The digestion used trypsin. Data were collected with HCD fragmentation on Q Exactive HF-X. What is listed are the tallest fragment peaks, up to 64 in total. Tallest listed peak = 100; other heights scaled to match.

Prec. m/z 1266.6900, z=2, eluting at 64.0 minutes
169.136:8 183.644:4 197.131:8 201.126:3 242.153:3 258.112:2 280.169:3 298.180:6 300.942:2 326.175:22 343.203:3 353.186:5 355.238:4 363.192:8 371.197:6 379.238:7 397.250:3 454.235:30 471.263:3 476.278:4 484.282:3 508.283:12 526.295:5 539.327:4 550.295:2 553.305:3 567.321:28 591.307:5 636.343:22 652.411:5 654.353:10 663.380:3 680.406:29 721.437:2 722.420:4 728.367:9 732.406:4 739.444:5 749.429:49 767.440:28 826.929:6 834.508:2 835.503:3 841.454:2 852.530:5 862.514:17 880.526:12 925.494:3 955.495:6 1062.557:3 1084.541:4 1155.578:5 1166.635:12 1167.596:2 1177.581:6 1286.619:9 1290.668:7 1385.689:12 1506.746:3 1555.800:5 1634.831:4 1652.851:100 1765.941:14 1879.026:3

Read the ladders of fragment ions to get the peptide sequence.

The precursor at m/z 1266.6900, charge 2+, has a neutral mass of 2531.365 Da.

The y ladder begins at 19.018 (water plus a proton) and is read from the C-terminus:
y(n) 363.192: +344.174 = residues not identified by this step
y(n) 476.278: +113.086 = L/I
y(n) 591.307: +115.029 = D
y(n) 728.367: +137.060 = H
y(n) 841.454: +113.087 = L/I
y(n) 955.495: +114.041 = N
y(n) 1084.541: +129.046 = E
y(n) 1155.578: +71.037 = A
y(n) 1286.619: +131.041 = M
y(n) 1385.689: +99.070 = V
y(n) 1555.800: +170.111 = a mass that would fit A + V, or G + L/I
y(n) 1652.851: +97.051 = P
y(n) 1765.941: +113.090 = L/I
y(n) 1879.026: +113.085 = L/I
End of the y ladder to MH+: 653.35 = residues not identified by this step

The b-ion series, read from the N-terminus, with a start of 1.007 (one proton):
b2 201.126: +200.119 = a mass that would fit L/I + S, or T + V
b3 298.180: +97.054 = P
b4 397.250: +99.070 = V
b5 526.295: +129.045 = E
b6 654.353: +128.058 = Q
b7 767.440: +113.087 = L/I
b8 880.526: +113.086 = L/I

So far the sequence reads <200.119>PVEQLLP<170.111>VMAENLHDL<344.174>, with masses in place of the unread parts. Any L could be I.

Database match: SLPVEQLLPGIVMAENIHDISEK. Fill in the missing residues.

SL weighs 200.116, for the gap of 200.119.
GI weighs 170.106, for the gap of 170.111.
SEK weighs 344.170, for the gap of 344.174.
Calculated mass 2531.331 Da; observed 2531.365 Da.

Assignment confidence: confident, 99%
Interpreted peaks: 363.192 (y3), 476.278 (y4), 591.307 (y5), 728.367 (y6), 841.454 (y7), 955.495 (y8), 1084.541 (y9), 1155.578 (y10), 1286.619 (y11), 1385.689 (y12), 1555.800 (y14), 1652.851 (y15), 826.929 (y15++), 1765.941 (y16), 1879.026 (y17), 1166.635 (y21++), 201.126 (b2), 298.180 (b3), 397.250 (b4), 526.295 (b5), 654.353 (b6), 767.440 (b7), 880.526 (b8), 1634.831 (y15-H2O), 280.169 (b3-H2O), 379.238 (b4-H2O), 508.283 (b5-H2O), 636.343 (b6-H2O), 749.429 (b7-H2O), 862.514 (b8-H2O), 739.444 (a7), 852.530 (a8), 169.136 (PV-CO internal), 197.131 (PV internal), 242.153 (QL internal), 258.112 (EQ internal), 326.175 (PVE internal), 353.186 (EQL-H2O internal), 355.238 (QLL internal), 371.197 (EQL internal), 454.235 (PVEQ internal), 484.282 (EQLL internal), 567.321 (PVEQL internal), 680.406 (PVEQLL internal)